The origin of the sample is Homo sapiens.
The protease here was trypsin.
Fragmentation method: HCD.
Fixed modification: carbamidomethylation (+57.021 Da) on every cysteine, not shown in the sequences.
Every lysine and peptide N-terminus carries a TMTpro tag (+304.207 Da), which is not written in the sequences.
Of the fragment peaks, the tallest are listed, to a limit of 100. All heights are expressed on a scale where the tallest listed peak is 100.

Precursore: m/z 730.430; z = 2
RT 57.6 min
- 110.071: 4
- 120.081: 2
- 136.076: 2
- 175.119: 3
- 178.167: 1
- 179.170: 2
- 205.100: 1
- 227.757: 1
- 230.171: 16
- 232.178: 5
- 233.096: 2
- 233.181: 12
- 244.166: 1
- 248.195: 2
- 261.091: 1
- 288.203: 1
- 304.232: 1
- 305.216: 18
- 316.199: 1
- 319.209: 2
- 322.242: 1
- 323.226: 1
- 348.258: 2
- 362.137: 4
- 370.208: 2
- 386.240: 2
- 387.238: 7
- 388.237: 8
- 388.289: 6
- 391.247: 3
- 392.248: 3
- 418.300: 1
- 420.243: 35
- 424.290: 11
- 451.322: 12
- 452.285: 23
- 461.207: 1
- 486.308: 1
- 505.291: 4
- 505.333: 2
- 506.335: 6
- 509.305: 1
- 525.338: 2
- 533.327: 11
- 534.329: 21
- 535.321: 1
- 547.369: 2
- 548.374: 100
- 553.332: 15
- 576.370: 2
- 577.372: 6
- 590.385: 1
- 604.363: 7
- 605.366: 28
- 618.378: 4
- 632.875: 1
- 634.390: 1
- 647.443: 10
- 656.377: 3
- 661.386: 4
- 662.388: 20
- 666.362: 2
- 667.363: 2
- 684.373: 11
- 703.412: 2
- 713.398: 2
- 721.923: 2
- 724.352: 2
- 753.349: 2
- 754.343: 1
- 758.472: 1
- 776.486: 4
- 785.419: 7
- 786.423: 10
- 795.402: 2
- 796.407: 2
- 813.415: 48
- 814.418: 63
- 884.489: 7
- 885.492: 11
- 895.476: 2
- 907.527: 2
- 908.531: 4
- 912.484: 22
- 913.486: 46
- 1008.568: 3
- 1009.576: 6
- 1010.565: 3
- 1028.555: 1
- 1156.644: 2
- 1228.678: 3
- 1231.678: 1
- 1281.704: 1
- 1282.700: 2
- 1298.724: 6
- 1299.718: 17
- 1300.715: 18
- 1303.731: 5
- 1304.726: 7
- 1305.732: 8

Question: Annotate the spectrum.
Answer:
120.081 immonium F
305.216 whole tag
362.137 TME internal
424.290 a1
451.322 y1
452.285 b1
461.207 TMEV internal
525.338 a2
535.321 b2-H2O
548.374 y2
553.332 b2
647.443 y3
656.377 a3
666.362 b3-H2O
684.373 b3
758.472 y4-H2O
776.486 y4
785.419 a4
795.402 b4-H2O
813.415 b4
884.489 a5
907.527 y5
912.484 b5
1008.568 y6

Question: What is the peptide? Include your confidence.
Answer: FTMEVPK
Confidence: almost certain, 99%